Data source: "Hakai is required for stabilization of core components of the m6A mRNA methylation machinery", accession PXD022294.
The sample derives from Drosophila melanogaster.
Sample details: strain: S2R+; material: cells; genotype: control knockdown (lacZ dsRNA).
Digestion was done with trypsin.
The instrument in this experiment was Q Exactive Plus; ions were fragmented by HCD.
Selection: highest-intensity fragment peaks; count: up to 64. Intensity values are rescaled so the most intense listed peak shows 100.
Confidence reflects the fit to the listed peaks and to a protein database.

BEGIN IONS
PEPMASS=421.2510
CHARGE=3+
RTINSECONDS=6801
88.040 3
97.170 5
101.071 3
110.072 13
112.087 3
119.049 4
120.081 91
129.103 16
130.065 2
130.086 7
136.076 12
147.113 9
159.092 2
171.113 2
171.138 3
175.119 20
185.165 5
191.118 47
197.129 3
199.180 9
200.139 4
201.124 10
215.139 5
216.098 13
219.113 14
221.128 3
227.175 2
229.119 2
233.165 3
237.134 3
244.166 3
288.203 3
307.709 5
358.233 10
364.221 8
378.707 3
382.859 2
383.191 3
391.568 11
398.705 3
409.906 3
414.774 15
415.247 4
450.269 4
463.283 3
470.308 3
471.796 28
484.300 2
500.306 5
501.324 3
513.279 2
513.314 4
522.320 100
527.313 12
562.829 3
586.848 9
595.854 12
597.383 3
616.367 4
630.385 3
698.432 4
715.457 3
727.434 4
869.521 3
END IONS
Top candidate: AFTNITLAVRR
Match probability: 99%
PTMs: none
Chemical formula: C56H96N18O15
Precursor mass error: +0.7 ppm
Matched intensity: 66%
Bonds covered: 8 of 10
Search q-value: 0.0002
Precursor neutral mass: 1260.731 Da
Order taken from the database: A8-R10
Fragment matches:
- imm R-NH3, 112.09
- imm F, 120.08
- internal AV, 171.11
- y1, 175.12
- a2, 191.12
- internal IT-H2O, 197.13
- internal IT, 215.14
- internal TN, 216.10
- b2, 219.11
- y5++, 307.71
- y6++, 358.23
- y7++, 414.77
- parent-H2O+++, 415.25
- y8-NH3++, 463.28
- y8++, 471.80
- y4-NH3, 484.30
- y4, 501.32
- y9-H2O++, 513.31
- y9++, 522.32
- y10-H2O++, 586.85
- y10++, 595.85
- y5-NH3, 597.38
- y6-NH3, 698.43
- y6, 715.46